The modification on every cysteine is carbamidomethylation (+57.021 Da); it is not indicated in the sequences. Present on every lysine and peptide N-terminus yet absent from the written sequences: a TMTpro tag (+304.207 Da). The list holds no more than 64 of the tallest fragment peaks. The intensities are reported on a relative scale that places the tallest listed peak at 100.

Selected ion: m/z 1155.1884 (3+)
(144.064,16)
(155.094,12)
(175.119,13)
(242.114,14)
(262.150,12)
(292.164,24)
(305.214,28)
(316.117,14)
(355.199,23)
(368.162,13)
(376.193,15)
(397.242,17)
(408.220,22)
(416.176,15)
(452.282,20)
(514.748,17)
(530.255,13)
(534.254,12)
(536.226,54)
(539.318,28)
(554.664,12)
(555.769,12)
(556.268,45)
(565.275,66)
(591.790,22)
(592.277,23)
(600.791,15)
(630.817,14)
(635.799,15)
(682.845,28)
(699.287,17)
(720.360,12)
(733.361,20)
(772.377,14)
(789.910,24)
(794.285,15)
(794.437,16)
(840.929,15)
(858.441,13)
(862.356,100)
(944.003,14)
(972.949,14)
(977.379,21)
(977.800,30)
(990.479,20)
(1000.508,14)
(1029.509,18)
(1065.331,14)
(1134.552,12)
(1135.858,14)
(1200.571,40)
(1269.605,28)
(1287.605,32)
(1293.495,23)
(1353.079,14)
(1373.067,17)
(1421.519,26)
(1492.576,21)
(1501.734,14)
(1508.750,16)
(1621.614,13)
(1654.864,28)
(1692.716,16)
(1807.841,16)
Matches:
1. FSGSSSGNTASLTITGAQAEDEADYYCNSR - 0.90
Formula: C137[13C]7H220N38[15N]2O57S; Monoisotopic mass: 3462.5442 Da; Backbone bonds with an ion: 14 of 29; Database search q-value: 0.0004; Protein: Immunoglobulin lambda variable 3-19 (IGLV3-19, P01714); Protein positions: 80-109; Protein's organism: Homo sapiens
What each peak is:
| m/z | ion |
|---|---|
| 175.119 | y1 |
| 262.150 | y2 |
| 305.214 | whole tag |
| 376.193 | y3 |
| 452.282 | b1 |
| 536.226 | y4 |
| 539.318 | b2 |
| 699.287 | y5 |
| 862.356 | y6 |
| 977.379 | y7 |
| 1200.571 | b10 |
| 1269.605 | b11-H2O |
| 1287.605 | b11 |
| 1421.519 | y11 |
| 1492.576 | y12 |
| 1501.734 | b13 |

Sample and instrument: The sample was taken from Homo sapiens. Proteins were digested with trypsin. Measured on Orbitrap Astral (HCD).